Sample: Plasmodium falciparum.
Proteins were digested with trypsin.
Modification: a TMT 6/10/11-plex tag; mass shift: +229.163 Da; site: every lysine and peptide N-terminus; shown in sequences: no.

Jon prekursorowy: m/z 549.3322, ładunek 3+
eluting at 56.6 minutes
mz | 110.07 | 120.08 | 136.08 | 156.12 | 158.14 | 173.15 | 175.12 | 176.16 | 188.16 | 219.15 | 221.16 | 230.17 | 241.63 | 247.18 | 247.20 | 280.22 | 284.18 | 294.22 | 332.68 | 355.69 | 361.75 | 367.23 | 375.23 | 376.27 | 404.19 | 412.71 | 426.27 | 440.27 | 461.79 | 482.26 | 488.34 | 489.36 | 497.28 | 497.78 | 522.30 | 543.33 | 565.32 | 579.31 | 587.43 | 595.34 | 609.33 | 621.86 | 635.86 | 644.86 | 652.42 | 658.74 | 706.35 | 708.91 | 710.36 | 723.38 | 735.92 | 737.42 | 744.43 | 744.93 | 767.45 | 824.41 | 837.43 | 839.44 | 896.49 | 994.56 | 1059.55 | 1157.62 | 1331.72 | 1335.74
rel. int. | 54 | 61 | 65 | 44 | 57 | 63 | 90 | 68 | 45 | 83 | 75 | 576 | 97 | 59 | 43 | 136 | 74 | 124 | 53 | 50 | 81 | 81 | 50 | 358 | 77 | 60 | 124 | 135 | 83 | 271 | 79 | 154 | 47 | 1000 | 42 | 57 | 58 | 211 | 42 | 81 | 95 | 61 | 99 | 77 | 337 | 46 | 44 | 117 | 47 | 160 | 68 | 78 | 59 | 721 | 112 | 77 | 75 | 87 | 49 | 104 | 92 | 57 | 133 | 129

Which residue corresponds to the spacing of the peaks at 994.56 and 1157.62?
Observed 163.06, residue mass 163.06, matched to tyrosine (Y).

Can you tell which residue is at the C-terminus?
Lysine (K)

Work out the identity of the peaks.
376.27 y1 | 489.36 y2 | 652.42 y3 | 767.45 y4 | 896.49 y5 | 1059.55 y6 | 587.43 b1 | 294.22 b1++ | 440.27 b3++ | 994.56 b4 | 497.78 b4++ | 1157.62 b5 | 579.31 b5++ | 635.86 b6++ | 543.33 p-H2O+++ | 136.08 Y immonium | 230.17 whole tag

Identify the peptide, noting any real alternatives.
KYEDYIK [0.99]

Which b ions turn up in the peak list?
b1, b3, b4, b5 and b6.

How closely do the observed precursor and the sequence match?
Since the calculated m/z is 549.3305, the error works out to +3.2 ppm.